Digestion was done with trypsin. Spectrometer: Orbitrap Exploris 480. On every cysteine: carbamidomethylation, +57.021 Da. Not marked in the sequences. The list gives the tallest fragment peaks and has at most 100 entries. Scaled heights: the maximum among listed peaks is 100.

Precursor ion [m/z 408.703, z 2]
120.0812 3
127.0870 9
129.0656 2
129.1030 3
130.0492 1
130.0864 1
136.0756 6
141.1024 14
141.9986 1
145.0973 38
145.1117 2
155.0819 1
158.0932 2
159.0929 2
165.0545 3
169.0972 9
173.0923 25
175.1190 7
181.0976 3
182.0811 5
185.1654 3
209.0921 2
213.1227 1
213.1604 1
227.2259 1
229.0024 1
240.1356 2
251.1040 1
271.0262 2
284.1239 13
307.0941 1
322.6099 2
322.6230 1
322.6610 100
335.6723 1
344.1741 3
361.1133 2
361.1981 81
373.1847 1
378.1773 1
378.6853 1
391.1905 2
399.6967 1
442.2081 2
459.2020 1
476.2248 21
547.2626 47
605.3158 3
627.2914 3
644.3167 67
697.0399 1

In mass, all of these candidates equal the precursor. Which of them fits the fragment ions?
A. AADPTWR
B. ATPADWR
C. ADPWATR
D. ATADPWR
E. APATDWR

The answer is ATPADWR, option B.

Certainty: confident
Assigned peaks: 322.6610 = y5²⁺; 361.1981 = y2; 644.3167 = y5; 547.2626 = y4; 145.0973 = a2; 173.0923 = b2; 476.2248 = y3; 141.1024 = int. PA-CO; 284.1239 = int. PAD; 169.0972 = int. PA; 175.1190 = y1; 627.2914 = y5-NH3; 344.1741 = y2-NH3; 159.0929 = imm. W; 158.0932 = y1-NH3; 399.6967 = p-H2O²⁺; 373.1847 = y6²⁺; 459.2020 = y3-NH3; 155.0819 = b2-H2O